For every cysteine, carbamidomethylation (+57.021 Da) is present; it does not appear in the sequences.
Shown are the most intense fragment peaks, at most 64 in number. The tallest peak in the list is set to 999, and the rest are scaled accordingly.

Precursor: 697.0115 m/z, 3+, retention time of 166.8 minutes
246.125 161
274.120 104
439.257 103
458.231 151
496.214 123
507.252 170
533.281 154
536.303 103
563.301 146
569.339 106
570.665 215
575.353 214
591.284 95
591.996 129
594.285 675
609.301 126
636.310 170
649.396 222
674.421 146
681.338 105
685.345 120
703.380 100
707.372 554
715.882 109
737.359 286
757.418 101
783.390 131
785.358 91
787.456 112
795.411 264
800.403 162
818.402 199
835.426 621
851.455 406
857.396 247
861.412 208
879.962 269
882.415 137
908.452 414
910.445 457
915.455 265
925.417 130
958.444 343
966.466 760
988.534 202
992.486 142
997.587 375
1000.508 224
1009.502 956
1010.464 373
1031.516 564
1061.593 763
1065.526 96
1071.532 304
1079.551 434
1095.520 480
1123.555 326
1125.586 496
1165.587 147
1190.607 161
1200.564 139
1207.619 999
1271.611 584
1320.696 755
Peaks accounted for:
a2: 246.125
b2: 274.120
y5: 507.252
y6: 594.285
y7: 707.372
y15++: 800.403
y8-NH3: 818.402
y8: 835.426
b8: 882.415
y17++: 908.452
y9: 966.466
y18-H2O++: 992.486
b9: 1010.464
y10: 1079.551
b10: 1123.555
y11: 1207.619
y12: 1320.696
Candidate sequences:
#1 SWTDAAHLQIMQLSSSSAR (prob. 0.99)
Mods: none | Monoisotopic mass: 2088.0058 Da | Error: +3.3 ppm | Explained intensity: 38% | Bond coverage: 10 of 18 | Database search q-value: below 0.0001 | Protein match: Dense granule protein DG32 (BN1205_054660, B9Q183)

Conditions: Species in the dataset: Homo sapiens and Toxoplasma gondii RH. Sample details: strain: RH AP2XII-1 mAID / AP2XI-2 mAID; material: infected human foreskin fibroblast cells; genotype: AP2XII-1 and AP2XI-2 conditional double knockdown (auxin-inducible degron); treatment: indole-3-acetic acid (AP2 depletion); time: 48 h; medium: DMEM with 10% fetal bovine serum. The protease used was trypsin. The data come from Q Exactive HF.